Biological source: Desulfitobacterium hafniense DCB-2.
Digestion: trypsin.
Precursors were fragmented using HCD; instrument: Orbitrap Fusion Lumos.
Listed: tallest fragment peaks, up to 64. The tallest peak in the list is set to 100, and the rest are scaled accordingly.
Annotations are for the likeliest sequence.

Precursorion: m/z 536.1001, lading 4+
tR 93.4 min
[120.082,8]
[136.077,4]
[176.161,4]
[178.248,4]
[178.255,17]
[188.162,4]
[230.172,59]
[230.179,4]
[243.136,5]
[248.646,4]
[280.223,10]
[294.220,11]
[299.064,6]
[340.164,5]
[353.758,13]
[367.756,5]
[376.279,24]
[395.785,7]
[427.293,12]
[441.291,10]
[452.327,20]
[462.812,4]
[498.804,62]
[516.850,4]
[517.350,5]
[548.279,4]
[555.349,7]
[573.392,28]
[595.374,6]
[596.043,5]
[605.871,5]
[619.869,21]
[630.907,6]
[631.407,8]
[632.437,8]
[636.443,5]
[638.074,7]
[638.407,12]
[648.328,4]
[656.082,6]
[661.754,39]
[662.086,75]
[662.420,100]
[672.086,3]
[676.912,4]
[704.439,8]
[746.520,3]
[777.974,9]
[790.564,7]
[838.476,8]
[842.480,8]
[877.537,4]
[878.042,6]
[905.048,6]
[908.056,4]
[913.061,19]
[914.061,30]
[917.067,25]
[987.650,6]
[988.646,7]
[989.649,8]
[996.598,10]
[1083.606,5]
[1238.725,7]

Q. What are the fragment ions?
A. y1+ (376.279) | y3+ (790.564) | y3++ (395.785) | y4++ (452.327) | y5++ (516.850) | y6++ (573.392) | y7++ (630.907) | y8++ (704.439) | y9++ (777.974) | b1++ (294.220) | b2++ (367.756) | b3++ (441.291) | b4+ (996.598) | b4++ (498.804) | b5++ (555.349) | b6+ (1238.725) | b6++ (619.869) | imm(F) (120.082) | tag ion (230.172) | y5++ isotope (517.350) | y7++ isotope (631.407)

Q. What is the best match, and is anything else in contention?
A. (tmt)-K(tmt)FFDLEIGK(tmt)K(tmt), secure, 99%

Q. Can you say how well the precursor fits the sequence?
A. Compared with the calculated m/z (536.0931), the error amounts to +13.1 ppm.